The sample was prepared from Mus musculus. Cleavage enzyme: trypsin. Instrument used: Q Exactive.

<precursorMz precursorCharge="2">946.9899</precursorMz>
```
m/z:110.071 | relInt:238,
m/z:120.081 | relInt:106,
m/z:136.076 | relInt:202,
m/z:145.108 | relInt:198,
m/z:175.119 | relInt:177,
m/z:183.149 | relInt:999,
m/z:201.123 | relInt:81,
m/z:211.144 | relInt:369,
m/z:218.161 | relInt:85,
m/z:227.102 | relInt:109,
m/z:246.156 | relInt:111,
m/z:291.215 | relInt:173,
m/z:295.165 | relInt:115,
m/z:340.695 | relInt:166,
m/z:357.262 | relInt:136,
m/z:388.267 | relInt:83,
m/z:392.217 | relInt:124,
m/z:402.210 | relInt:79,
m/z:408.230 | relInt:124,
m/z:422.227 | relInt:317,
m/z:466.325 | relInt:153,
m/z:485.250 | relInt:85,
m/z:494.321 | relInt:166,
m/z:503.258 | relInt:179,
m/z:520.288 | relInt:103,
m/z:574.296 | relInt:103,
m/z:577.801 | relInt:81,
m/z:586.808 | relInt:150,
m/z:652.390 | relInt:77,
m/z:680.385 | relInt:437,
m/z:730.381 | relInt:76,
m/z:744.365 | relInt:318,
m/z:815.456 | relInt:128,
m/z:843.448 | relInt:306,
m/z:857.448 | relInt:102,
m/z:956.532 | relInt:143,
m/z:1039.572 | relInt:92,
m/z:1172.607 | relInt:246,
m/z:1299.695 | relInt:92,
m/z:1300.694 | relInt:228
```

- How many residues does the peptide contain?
  The peptide is 15 residues long.

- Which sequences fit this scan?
  (itraq4)-VLHGEYLTDISEPIY
Assignment confidence: 99%

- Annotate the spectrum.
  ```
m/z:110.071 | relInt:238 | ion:immonium H,
m/z:120.081 | relInt:106 | ion:?,
m/z:136.076 | relInt:202 | ion:immonium Y,
m/z:145.108 | relInt:198 | ion:whole tag,
m/z:175.119 | relInt:177 | ion:?,
m/z:183.149 | relInt:999 | ion:?,
m/z:201.123 | relInt:81 | ion:?,
m/z:211.144 | relInt:369 | ion:?,
m/z:218.161 | relInt:85 | ion:?,
m/z:227.102 | relInt:109 | ion:?,
m/z:246.156 | relInt:111 | ion:?,
m/z:291.215 | relInt:173 | ion:?,
m/z:295.165 | relInt:115 | ion:y2,
m/z:340.695 | relInt:166 | ion:?,
m/z:357.262 | relInt:136 | ion:b2,
m/z:388.267 | relInt:83 | ion:?,
m/z:392.217 | relInt:124 | ion:y3,
m/z:402.210 | relInt:79 | ion:?,
m/z:408.230 | relInt:124 | ion:?,
m/z:422.227 | relInt:317 | ion:?,
m/z:466.325 | relInt:153 | ion:a3,
m/z:485.250 | relInt:85 | ion:?,
m/z:494.321 | relInt:166 | ion:b3,
m/z:503.258 | relInt:179 | ion:?,
m/z:520.288 | relInt:103 | ion:b8-18^2+,
m/z:574.296 | relInt:103 | ion:?,
m/z:577.801 | relInt:81 | ion:b9-18^2+,
m/z:586.808 | relInt:150 | ion:b9^2+,
m/z:652.390 | relInt:77 | ion:a5,
m/z:680.385 | relInt:437 | ion:b5,
m/z:730.381 | relInt:76 | ion:?,
m/z:744.365 | relInt:318 | ion:?,
m/z:815.456 | relInt:128 | ion:a6,
m/z:843.448 | relInt:306 | ion:b6,
m/z:857.448 | relInt:102 | ion:?,
m/z:956.532 | relInt:143 | ion:b7,
m/z:1039.572 | relInt:92 | ion:b8-18,
m/z:1172.607 | relInt:246 | ion:b9,
m/z:1299.695 | relInt:92 | ion:?,
m/z:1300.694 | relInt:228 | ion:?
```

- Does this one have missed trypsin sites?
  None present.

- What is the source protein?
  Serine/threonine/tyrosine interacting-like 1 (Styxl1, Q9DAR2), residues 307 to 321.

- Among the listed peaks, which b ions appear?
  b2, b3, b5, b6, b7 and b9.